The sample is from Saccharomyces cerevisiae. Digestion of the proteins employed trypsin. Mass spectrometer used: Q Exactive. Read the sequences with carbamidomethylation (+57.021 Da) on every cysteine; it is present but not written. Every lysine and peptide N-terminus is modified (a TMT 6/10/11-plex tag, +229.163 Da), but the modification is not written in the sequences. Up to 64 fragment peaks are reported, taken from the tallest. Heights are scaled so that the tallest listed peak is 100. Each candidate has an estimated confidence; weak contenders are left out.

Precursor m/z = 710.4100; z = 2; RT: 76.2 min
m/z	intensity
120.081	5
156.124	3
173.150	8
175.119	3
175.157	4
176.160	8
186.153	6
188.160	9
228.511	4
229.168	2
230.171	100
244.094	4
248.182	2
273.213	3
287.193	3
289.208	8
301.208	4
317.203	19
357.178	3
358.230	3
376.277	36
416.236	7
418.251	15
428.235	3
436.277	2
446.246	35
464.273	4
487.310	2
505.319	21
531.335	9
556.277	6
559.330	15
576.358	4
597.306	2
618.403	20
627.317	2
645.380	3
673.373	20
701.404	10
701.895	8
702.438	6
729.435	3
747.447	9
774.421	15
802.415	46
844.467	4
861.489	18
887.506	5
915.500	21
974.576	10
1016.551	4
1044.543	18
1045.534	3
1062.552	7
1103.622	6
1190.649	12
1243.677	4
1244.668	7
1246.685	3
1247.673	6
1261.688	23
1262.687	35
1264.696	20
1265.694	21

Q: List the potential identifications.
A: SELNELEK
Conf.: 99%

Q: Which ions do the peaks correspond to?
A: 230.17 is whole tag | 802.42 is b5 | 376.28 is y1 | 446.25 is b2 | 915.50 is b6 | 505.32 is y2 | 673.37 is b4 | 618.40 is y3 | 317.20 is b1 | 1044.54 is b7 | 861.49 is y5 | 774.42 is a5 | 559.33 is b3 | 418.25 is a2 | 974.58 is y6 | 701.40 is prec-H2O++ | 531.34 is a3 | 747.45 is y4 | 289.21 is a1 | 701.90 is prec-NH3++ | 1103.62 is y7 | 887.51 is a6 | 844.47 is y5-NH3 | 244.09 is NE internal | 1016.55 is a7 | 729.44 is y4-H2O | 428.24 is b2-H2O | 357.18 is ELN internal | 645.38 is a4 | 487.31 is y2-H2O